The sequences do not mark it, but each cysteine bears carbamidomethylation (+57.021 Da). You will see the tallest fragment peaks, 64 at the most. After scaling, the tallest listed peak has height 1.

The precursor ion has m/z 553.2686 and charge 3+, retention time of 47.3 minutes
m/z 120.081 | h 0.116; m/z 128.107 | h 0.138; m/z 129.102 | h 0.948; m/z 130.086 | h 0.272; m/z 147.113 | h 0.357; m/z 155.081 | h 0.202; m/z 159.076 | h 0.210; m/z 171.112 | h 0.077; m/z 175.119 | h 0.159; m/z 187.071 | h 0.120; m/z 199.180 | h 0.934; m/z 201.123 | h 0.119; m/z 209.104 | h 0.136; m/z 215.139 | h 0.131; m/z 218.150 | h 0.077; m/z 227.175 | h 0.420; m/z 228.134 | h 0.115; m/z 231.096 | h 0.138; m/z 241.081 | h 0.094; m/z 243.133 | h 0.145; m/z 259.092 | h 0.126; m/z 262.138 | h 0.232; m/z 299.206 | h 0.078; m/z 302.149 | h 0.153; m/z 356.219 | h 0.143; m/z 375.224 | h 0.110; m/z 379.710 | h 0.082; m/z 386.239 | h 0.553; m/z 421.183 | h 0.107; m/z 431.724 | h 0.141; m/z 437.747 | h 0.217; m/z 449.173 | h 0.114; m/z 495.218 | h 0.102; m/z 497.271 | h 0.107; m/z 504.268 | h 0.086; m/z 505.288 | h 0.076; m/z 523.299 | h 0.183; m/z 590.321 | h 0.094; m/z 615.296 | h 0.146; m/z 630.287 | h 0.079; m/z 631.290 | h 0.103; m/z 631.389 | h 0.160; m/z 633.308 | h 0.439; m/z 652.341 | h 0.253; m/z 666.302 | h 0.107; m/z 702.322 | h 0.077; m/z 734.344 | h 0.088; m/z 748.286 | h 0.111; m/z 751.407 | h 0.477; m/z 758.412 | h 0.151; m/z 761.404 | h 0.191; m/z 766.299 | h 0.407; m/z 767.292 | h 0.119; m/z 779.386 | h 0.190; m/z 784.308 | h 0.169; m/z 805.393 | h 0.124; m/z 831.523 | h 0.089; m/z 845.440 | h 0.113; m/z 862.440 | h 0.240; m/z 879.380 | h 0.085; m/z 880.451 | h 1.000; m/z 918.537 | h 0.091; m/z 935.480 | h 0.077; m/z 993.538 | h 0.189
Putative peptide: EEAHTTDLKEEIDK (prob. 99%)
Error: -0.2 ppm
Explained intensity: 32%
Backbone bonds with an ion: 8 of 13
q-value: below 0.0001
Protein's organism: Mus musculus
Neutral mass: 1656.784 Da
Peak assignments: 129.102 -> y1-H2O; 633.308 -> y5; 766.299 -> b7-H2O; 147.113 -> y1; 130.086 -> y1-NH3; 262.138 -> y2; 437.747 -> y7^2; 761.404 -> y6; 784.308 -> b7; 615.296 -> y5-H2O; 231.096 -> a2; 259.092 -> b2; 449.173 -> b4-H2O; 375.224 -> y3; 241.081 -> b2-H2O; 504.268 -> y4; 879.380 -> b8-H2O

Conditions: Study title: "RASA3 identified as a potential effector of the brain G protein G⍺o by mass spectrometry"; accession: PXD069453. The sample material stems from Mus musculus. The sample: material: whole brain lysate immunoprecipitate; treatment: control IgG IP; extract: gel plug in-gel tryptic digest. Cleaved with trypsin. Acquired on Q Exactive Plus.